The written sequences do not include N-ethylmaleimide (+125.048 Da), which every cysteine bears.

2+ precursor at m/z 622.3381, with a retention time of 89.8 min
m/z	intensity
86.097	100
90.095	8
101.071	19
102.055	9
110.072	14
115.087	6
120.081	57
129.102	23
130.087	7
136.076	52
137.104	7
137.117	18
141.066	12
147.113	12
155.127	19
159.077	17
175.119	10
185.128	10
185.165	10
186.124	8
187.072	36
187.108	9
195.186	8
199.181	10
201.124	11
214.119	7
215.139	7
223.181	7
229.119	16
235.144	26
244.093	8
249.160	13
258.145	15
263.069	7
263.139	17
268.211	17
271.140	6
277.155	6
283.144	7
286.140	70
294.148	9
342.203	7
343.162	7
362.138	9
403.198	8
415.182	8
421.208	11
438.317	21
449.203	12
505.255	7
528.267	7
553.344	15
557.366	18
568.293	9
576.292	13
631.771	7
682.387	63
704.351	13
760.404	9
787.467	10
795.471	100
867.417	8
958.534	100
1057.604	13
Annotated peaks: 155.127 = y1 +K(+8.01); 268.211 = y2 +I; 438.317 = y4 +GI; 553.344 = y5 +D; 682.387 = y6 +E; 795.471 = y7 +I; 958.534 = y8 +Y; 1057.604 = y9 +V; 187.072 = b2 +AD; 286.140 = b3 +V; 449.203 = b4 +Y; 137.117 = y1-H2O; 159.077 = a2; 258.145 = a3; 421.208 = a4; 235.144 = int. VY-CO; 249.160 = int. YI-CO; 263.139 = int. VY; 277.155 = int. YI; 415.182 = int. IEDG; 86.097 = L/I immonium; 102.055 = E immonium; 136.076 = Y immonium
Top hit: ADVYIEDGIIK(+8.01)
Match confidence: 99%
Modified residues: a heavy SILAC label on K11 | Formula: C50[13C]6H90N10[15N]2O19 | Matched intensity: 63% | Measured neutral mass: 1242.662 Da

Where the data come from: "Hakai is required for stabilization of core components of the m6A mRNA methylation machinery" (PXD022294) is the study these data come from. Organism of origin: Drosophila melanogaster. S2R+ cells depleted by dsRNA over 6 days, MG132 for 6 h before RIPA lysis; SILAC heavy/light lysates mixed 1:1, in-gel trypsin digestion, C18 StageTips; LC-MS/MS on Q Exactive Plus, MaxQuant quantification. Conditions of this sample: strain: S2R+; material: cells; silac mix: Hakai knockdown (heavy) vs lacZ control knockdown (light), forward. Proteins were cut into peptides with trypsin. Tandem mass spectra were obtained on Q Exactive Plus by means of HCD fragmentation.